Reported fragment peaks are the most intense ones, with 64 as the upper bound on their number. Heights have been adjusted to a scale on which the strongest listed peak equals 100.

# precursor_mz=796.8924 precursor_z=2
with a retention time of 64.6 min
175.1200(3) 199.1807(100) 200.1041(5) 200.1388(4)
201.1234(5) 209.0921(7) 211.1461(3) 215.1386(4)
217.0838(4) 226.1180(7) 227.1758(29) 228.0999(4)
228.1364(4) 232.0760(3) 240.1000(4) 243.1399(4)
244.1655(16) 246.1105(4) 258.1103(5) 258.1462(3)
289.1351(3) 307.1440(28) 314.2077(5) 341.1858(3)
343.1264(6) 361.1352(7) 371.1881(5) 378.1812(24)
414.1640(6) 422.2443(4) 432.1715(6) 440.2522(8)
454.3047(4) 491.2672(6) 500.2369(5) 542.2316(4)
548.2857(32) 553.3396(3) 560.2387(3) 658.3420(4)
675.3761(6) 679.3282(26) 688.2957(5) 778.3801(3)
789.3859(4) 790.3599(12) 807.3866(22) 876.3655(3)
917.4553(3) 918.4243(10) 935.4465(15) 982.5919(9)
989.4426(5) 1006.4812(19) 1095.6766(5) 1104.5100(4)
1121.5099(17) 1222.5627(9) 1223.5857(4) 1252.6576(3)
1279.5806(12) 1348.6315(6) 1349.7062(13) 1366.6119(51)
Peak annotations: 307.1440: y2; 378.1812: y3; 491.2672: y4; 548.2857: y5; 679.3282: y6; 807.3866: y7; 935.4465: y8; 1006.4812: y9; 1121.5099: y10; 1222.5627: y11; 1279.5806: y12; 1366.6119: y13; 227.1758: b2; 314.2077: b3; 658.3420: b7; 289.1351: y2-H2O; 790.3599: y7-NH3; 918.4243: y8-NH3; 199.1807: a2; 200.1041: internal AQ; 201.1234: internal IS; 217.0838: internal TD; 228.0999: internal SGT-H2O; 232.0760: internal AC[+57.0215]; 246.1105: internal SGT; 258.1462: internal ISG; 361.1352: internal SGTD
Best hit: LISGTDAQQMGLAC[+57.0215]K
Certainty: almost certain
Precursor error: +0.3 ppm
Matched intensity: 70%
Bonds covered: 12 of 14
Protein: 3-hydroxypropionyl-coenzyme A dehydratase (101740084, A0A8R2AF55)
Neutral mass: 1591.770 Da
Order taken from the database: C14-K15

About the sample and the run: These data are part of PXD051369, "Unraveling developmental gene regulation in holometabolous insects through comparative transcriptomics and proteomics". The sample material stems from Bombyx mori. Cryo-milled whole animals lysed in LDS/DTT, short NuPAGE gel run, in-gel trypsin digestion, C18 StageTips; 50 cm C18 nanoLC, Orbitrap Exploris 480, positive mode, top-20 DDA; MaxQuant LFQ. Sample details: material: whole animal; time: egg, freshly laid (white); stage: egg. The protein sample was treated with trypsin for digestion. The spectra come from Orbitrap Exploris 480, and fragmentation was by HCD.